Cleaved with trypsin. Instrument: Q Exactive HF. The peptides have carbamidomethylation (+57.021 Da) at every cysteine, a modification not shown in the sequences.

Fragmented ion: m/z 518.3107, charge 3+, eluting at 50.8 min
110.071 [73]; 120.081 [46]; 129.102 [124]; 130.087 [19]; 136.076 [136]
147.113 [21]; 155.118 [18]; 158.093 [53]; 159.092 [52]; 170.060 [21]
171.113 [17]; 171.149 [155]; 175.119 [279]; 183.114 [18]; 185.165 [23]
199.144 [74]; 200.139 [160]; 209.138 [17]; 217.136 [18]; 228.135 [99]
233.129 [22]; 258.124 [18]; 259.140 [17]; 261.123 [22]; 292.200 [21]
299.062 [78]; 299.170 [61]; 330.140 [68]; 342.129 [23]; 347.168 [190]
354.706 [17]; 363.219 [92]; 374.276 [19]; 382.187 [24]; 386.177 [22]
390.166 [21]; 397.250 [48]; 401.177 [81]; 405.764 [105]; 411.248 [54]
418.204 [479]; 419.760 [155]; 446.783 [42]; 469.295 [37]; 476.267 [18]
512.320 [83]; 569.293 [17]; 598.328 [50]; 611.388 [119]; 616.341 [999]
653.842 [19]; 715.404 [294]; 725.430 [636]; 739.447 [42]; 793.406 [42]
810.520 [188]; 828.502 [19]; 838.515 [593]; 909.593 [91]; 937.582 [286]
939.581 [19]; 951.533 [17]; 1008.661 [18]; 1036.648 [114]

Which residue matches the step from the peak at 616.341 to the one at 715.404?
The interval measures 99.063 and matches valine (V), residue mass 99.068.

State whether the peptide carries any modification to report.
No modifications to list.

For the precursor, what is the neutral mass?
1551.910 Da, from (m/z − 1.00728) × 3.

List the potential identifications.
LRELVNLVVVAGDR
Confidence: 99%

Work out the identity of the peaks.
158.09,y1-17
171.11,VA internal
171.15,VV-28 internal
175.12,y1
199.14,VV internal
200.14,NL-28 internal
228.14,NL internal
259.14,y5^2
330.14,y3-17
347.17,y3
354.71,b6-17^2
363.22,b6^2
401.18,y4-17
411.25,b7-17^2
418.20,y4
419.76,b7^2
469.30,b8^2
512.32,b4
598.33,y6-18
611.39,b5
616.34,y6
715.40,y7
725.43,b6
810.52,a7
838.52,b7
909.59,a8
937.58,b8
1008.66,a9
1036.65,b9

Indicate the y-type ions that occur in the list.
y1, y3, y4, y5, y6 and y7.